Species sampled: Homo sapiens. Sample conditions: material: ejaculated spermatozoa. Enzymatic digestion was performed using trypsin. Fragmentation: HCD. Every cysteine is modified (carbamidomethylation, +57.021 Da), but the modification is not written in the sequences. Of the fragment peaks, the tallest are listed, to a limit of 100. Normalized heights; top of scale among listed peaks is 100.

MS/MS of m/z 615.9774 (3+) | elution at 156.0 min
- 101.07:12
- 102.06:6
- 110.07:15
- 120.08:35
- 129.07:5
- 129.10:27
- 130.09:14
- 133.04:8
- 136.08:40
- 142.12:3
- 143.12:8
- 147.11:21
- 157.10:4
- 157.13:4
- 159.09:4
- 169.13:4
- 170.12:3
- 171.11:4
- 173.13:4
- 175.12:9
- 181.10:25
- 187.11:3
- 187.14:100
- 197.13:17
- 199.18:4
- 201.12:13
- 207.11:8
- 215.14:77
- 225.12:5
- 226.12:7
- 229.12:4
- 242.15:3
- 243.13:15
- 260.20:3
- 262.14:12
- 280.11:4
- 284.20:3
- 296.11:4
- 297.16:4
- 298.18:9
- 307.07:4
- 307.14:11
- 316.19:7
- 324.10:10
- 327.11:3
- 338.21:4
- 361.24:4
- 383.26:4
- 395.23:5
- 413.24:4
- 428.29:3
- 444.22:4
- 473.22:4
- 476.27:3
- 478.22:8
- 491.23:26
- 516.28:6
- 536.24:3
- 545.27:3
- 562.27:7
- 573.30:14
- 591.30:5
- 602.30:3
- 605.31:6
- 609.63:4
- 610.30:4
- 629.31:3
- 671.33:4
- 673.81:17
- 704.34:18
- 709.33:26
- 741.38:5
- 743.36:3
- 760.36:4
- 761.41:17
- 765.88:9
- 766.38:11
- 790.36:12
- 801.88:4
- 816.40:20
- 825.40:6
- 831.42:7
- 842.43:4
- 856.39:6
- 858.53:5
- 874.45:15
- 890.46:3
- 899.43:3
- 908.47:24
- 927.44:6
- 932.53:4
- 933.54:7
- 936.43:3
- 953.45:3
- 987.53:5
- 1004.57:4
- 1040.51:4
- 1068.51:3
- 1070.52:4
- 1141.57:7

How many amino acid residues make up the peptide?
17 residues.

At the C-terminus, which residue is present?
K, lysine.

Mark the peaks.
129.10 [y1-H2O+]; 130.09 [y1-NH3+]; 133.04 [immonium C(cam)]; 147.11 [y1+]; 187.14 [a2+]; 197.13 [b2-H2O+]; 215.14 [b2+]; 298.18 [b3-H2O+]; 307.14 [y2+]; 316.19 [b3+]; 473.22 [y4-H2O+]; 491.23 [y4+]; 562.27 [y5+]; 610.30 [parent-NH3+++]; 673.81 [y12++]; 709.33 [y13++]; 765.88 [y14++]; 766.38 [y14++ isotope]; 790.36 [y7+]; 816.40 [y15++]

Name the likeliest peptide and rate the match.
TLTLAN[Deamidated]GDRIPMAPSCK, high, 99%